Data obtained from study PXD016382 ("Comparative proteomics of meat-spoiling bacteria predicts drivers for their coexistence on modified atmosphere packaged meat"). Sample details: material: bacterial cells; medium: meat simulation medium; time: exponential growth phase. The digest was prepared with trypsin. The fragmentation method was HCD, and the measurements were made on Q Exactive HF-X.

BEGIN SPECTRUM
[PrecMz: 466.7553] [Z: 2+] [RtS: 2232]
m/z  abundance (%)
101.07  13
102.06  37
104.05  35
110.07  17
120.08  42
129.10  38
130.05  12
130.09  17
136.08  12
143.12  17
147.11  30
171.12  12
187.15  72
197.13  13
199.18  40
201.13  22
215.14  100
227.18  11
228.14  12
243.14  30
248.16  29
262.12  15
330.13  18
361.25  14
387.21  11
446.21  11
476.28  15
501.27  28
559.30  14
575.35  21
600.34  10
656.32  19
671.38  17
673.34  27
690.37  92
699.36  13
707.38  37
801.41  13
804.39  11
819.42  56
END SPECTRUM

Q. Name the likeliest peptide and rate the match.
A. LEDVDLTK
Assignment confidence: 99%

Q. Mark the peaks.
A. E immonium 102.06, y1-18 129.10, y1-17 130.09, y1 147.11, a2 215.14, b2 243.14, y2 248.16, internal-DVD 330.13, y3 361.25, y4 476.28, y5 575.35, y6-17 673.34, y6 690.37, y7-18 801.41, y7 819.42

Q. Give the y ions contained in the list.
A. y1, y2, y3, y4, y5, y6 and y7.